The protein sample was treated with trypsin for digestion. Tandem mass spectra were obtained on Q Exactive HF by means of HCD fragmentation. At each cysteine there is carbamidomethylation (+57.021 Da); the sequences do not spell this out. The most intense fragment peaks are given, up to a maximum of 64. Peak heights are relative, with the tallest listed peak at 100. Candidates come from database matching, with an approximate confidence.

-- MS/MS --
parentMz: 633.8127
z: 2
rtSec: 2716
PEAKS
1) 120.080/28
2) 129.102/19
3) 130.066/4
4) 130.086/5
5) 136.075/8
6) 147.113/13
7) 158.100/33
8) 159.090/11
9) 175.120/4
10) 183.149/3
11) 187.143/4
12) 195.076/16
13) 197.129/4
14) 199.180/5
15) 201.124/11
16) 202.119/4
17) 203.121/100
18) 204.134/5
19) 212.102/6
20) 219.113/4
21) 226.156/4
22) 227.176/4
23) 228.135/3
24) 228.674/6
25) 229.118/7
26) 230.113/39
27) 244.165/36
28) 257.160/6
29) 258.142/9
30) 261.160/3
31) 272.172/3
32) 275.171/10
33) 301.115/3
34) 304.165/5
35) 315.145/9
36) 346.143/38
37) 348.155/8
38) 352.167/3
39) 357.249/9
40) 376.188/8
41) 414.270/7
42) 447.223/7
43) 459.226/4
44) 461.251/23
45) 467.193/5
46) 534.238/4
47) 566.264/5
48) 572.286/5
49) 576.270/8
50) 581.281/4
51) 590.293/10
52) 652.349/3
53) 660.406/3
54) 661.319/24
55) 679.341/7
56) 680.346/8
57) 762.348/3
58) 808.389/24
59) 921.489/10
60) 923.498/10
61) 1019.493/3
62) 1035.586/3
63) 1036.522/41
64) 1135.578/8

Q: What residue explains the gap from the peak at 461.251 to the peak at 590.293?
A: Observed difference: 129.042. Matching residue: glutamate (E). Residue mass: 129.043.

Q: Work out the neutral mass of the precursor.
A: First m/z − 1.00728, then × 2: 1265.611 Da.

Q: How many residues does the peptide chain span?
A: 10 residues.

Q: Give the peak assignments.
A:
mz,ion
147.113,y1 +K
275.171,y2 +Q
461.251,y3 +W
590.293,y4 +E
921.489,y7 +LFA
1135.578,y9 +VD
346.143,b3 +MVD
459.226,b4 +L
129.102,y1-18
130.086,y1-17
257.160,y2-18
258.142,y2-17
572.286,y4-18
203.121,a2
201.124,DL-28 internal
219.113,FA internal
229.118,DL internal
261.160,LF internal
315.145,WQ internal
348.155,FAE internal
376.188,DLF internal
447.223,DLFA internal
534.238,FAEW internal
120.080,imm. F
159.090,imm. W

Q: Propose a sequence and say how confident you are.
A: MVDLFAEWQK (0.99)

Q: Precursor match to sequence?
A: The deviation from the calculated m/z of 633.8130 is -0.5 ppm.